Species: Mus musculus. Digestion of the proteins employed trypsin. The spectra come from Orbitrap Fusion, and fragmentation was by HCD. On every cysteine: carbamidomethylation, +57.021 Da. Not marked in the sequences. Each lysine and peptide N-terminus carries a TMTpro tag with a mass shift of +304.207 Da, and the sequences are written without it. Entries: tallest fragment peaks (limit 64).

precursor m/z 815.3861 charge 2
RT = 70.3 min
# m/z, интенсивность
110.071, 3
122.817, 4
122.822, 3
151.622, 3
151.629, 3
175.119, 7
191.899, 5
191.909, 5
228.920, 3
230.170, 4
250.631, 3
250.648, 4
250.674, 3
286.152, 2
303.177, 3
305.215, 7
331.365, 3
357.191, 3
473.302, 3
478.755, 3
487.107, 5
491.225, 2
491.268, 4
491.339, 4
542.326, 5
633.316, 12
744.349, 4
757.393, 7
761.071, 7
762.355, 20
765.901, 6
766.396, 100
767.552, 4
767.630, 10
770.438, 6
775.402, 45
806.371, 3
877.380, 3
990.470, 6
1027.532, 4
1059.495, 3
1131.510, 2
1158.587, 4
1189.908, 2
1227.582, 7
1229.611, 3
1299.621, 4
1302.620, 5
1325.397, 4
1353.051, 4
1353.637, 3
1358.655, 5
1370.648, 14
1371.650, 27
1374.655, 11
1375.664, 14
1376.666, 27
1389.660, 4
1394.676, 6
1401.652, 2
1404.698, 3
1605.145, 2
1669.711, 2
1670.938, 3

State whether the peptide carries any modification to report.
Yes, modified as follows: phosphorylation on S3.

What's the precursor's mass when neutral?
With 1.00728 as the proton mass, (m/z − 1.00728) × 2 = 1628.758 Da.

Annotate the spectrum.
{"175.12": "y1 +R", "303.18": "y3 +GA", "633.32": "y7", "762.36": "y8 +E", "877.38": "y9 +D", "990.47": "y10 +L", "473.30": "b2 +PA", "286.15": "y3-NH3", "357.19": "y4-NH3", "744.35": "y8-H2O", "1059.50": "y11-H3PO4", "542.33": "b3-H3PO4", "770.44": "b5-H3PO4", "1027.53": "b8-H3PO4", "1158.59": "b9-H3PO4", "1229.61": "b10-H3PO4", "766.40": "parent-H3PO4 2+", "806.37": "parent-H2O 2+", "305.22": "whole tag"}

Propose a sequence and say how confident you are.
PAS[Phospho]LDEGAMAGAR
Match confidence: firm
Other possibilities: nothing close

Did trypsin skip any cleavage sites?
Count: 0.

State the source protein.
IQ motif and SEC7 domain-containing protein 2 (Iqsec2, Q5DU25), residues 400 to 412.